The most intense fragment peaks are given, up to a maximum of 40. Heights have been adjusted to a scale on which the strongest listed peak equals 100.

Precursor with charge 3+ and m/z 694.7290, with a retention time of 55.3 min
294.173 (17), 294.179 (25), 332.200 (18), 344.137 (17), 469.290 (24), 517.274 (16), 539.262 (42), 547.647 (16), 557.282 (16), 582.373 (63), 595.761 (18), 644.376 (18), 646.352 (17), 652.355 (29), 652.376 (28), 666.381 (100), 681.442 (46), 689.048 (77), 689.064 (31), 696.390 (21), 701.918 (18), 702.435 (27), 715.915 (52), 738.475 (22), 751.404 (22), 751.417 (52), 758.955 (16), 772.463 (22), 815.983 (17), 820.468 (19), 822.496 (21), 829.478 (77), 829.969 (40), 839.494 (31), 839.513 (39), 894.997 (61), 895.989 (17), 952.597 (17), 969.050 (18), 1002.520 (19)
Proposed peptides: {"RQIALVGTLQNHVLNMFK": "99%"}
Modifications: none; Chemical formula: C93H156N28O24S; Monoisotopic mass: 2081.1568 Da; Error: +4.0 ppm; Bond coverage: 11 of 17; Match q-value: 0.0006; Protein: 50S ribosomal protein L6 (NEF87_003552, A0ABY6HUS0); Position in protein: 65-82; Organism: Candidatus Lokiarchaeum; Order taken from the database: R1-A4, G7-T8, N11-H12, F17-K18
Fragment matches: y2 (294.179) | b4 (469.290) | y4 (539.262) | y9-NH3(2+) (557.282) | b5 (582.373) | y5 (652.355) | b12(2+) (666.381) | b6 (681.442) | p-NH3(3+) (689.048) | b13(2+) (715.915) | y6 (751.417) | b14(2+) (772.463) | b15-H2O(2+) (820.468) | b8-NH3 (822.496) | b15(2+) (829.478) | b8 (839.513) | b16(2+) (894.997) | b9 (952.597) | y8 (1002.520)

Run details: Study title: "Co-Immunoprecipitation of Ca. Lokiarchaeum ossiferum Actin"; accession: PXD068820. The analysed material came from Candidatus Lokiarchaeum ossiferum. Sample conditions: material: formaldehyde-crosslinked cell lysate; treatment: IgG beads (control); extract: immunoprecipitation, on-bead digest. The proteins had been digested by trypsin. Which instrument? timsTOF HT.